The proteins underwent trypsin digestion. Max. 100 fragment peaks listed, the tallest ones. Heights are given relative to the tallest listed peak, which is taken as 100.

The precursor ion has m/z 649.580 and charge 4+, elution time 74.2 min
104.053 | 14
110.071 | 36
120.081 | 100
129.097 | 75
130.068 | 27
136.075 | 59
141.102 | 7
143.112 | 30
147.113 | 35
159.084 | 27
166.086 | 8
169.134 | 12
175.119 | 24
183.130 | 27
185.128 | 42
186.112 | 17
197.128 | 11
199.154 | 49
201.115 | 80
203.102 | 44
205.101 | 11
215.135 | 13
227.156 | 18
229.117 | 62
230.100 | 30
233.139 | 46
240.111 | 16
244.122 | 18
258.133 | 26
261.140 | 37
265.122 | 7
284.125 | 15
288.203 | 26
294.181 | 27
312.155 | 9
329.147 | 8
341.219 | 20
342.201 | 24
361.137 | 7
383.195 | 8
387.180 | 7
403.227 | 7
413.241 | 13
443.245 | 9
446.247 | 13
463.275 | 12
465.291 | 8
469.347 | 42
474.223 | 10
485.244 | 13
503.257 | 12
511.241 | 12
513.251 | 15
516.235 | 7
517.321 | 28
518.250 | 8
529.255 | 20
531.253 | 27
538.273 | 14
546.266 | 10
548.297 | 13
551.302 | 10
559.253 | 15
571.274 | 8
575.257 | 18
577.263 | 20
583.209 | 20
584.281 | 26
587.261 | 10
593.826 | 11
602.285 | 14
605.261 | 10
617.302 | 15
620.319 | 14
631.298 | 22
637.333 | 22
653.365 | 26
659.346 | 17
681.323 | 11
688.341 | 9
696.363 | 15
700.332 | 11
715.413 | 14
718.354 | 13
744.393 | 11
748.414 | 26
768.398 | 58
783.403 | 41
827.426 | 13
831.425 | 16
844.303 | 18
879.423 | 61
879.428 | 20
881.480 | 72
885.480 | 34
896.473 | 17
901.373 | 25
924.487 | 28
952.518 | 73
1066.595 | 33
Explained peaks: Imm-M 104.053; Imm-Y 136.075; y1 175.119; a2 205.101; y2 288.203; y3 403.227; y4 518.250; a6 577.263; b6 605.261; y5 681.323; b7-18 700.332; b7 718.354; b8 831.425; y7 879.423
Top candidate: TMAETALIAEQAIPYIPTYDDLR (prob. 0.90)
Modifications: none
Chemical formula: C116H183N27O38S
Explained intensity: 12%
Bonds covered: 9 of 22
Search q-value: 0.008
Neutral mass: 2594.291 Da
Order taken from the database: T1-A6, A9-I16, P17-T18